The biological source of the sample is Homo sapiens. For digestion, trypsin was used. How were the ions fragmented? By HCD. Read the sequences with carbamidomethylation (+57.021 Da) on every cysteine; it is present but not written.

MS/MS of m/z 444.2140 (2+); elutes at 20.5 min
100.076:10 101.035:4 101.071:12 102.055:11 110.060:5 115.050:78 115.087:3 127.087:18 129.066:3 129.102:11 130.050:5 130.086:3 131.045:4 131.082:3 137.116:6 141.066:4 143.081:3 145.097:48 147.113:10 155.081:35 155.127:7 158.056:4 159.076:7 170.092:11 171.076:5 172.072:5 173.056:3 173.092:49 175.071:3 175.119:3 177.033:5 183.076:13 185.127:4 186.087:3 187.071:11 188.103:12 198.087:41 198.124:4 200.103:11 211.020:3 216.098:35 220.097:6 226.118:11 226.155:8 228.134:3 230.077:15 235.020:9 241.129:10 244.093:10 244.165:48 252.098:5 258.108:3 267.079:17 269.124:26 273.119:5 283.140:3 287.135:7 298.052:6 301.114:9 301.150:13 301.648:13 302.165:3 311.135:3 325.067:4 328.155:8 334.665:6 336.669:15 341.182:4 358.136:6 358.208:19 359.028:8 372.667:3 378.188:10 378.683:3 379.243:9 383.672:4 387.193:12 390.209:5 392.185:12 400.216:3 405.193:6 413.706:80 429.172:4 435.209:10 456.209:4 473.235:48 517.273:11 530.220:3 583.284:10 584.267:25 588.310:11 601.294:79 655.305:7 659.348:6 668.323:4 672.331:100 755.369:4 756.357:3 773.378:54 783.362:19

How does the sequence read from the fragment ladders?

Precursor m/z 444.2140, charge 2+, neutral mass 886.413 Da.

y fragments, read from the C-terminus, starting with one water and one proton (19.018):
y1 147.113: +128.095 = K
y2 244.165: +97.052 = P
y3 358.208: +114.043 = N
y4 473.235: +115.027 = D
y5 601.294: +128.059 = Q
y6 672.331: +71.037 = A
y7 773.378: +101.047 = T
Step from the last y ion to MH+: 114.04 = perhaps N, or G + G

The b series is read from the N-terminus and starts from a proton (1.007):
b 115.050: +114.043 = perhaps N, or G + G
b 216.098: +101.048 = T
b 287.135: +71.037 = A
b 530.220: +243.085 = perhaps D + Q, or E + N, or G + W (order unknown)
Final b -> MH+ less water: 339.19 = an unread stretch

The steps fix [114.043 Da]TAQDNPK, where a mass stands for residues that they leave open.

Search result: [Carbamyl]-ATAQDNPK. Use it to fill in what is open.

Gap 114.043 -> [Carbamyl]-A (114.043)
The whole peptide comes to 886.414 Da, against 886.413 measured.

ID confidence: 0.99
Labelled peaks:
101.071	immonium Q
115.050	b1
129.102	y1-H2O
130.086	y1-NH3
145.097	internal-TA-CO
147.113	y1
155.081	internal-TA-H2O
173.092	internal-TA
188.103	a2
198.087	b2-H2O
200.103	internal-AQ
216.098	b2
226.155	y2-H2O
230.077	internal-DN
244.093	internal-QD
244.165	y2
269.124	b3-H2O
287.135	b3
301.150	y5(2+)
328.155	y6-NH3(2+)
336.669	y6(2+)
341.182	y3-NH3
358.136	internal-QDN
358.208	y3
378.188	y7-H2O(2+)
378.683	y7-NH3(2+)
387.193	y7(2+)
429.172	internal-AQDN
435.209	prec-H2O(2+)
456.209	y4-NH3
473.235	y4
530.220	b5
583.284	y5-H2O
584.267	y5-NH3
601.294	y5
655.305	y6-NH3
672.331	y6
755.369	y7-H2O
756.357	y7-NH3
773.378	y7